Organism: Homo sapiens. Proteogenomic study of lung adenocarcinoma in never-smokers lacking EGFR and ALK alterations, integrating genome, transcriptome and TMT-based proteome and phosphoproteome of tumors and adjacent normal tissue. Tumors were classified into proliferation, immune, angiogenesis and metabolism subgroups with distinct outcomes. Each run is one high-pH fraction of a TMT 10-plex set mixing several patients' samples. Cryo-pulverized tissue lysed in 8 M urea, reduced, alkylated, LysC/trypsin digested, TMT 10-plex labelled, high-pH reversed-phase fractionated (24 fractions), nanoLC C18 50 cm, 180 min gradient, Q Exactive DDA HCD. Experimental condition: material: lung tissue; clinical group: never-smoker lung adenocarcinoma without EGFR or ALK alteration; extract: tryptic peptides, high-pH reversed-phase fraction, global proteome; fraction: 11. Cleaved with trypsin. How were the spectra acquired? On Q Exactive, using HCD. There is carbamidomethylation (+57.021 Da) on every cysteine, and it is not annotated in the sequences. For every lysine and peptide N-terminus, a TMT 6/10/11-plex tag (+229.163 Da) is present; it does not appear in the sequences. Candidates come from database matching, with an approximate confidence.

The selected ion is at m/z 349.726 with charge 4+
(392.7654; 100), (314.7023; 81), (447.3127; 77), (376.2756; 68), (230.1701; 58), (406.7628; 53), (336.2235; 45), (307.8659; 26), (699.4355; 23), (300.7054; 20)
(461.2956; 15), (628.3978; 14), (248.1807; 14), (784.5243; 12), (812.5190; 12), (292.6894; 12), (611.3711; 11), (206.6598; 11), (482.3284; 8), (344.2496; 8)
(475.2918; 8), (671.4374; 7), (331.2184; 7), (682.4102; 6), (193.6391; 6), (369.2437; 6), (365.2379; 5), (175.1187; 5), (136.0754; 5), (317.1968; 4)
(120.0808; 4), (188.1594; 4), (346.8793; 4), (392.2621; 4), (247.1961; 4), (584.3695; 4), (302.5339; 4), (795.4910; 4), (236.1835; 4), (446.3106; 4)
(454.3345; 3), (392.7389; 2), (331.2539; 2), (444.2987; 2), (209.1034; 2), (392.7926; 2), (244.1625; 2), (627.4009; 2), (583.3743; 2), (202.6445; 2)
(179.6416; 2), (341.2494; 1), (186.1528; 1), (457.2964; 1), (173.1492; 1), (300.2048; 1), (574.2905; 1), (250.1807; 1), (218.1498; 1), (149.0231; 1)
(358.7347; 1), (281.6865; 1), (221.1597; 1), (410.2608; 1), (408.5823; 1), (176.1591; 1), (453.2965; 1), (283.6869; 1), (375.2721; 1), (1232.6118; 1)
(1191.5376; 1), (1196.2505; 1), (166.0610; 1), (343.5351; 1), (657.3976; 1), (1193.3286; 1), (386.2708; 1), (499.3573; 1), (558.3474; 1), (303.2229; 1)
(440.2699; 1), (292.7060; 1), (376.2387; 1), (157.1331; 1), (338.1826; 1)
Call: RIEALHAK
Chance of being right: 99%
Monoisotopic mass: 1394.8764 Da
Bond coverage: 7 of 7
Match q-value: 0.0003
Taxon: Homo sapiens
Observed mass: 1394.875 Da
Residues the ladder does not order: none
Peak annotations:
| m/z | ion |
|---|---|
| 314.7023 | b3++ |
| 447.3127 | y2+ |
| 376.2756 | y1+ |
| 230.1701 | whole tag |
| 406.7628 | b5++ |
| 699.4355 | b4+ |
| 628.3978 | b3+ |
| 784.5243 | a5+ |
| 812.5190 | b5+ |
| 292.6894 | y3++ |
| 611.3711 | b3-NH3+ |
| 482.3284 | b2-NH3+ |
| 475.2918 | b6++ |
| 671.4374 | a4+ |
| 682.4102 | b4-NH3+ |
| 193.6391 | b1++ |
| 317.1968 | b6+++ |
| 584.3695 | y3+ |
| 795.4910 | b5-NH3+ |
| 209.1034 | int(HA) |
| 250.1807 | b2++ |
| 386.2708 | b1+ |
| 499.3573 | b2+ |
| 440.2699 | y6-H2O++ |
| 376.2387 | y5-NH3++ |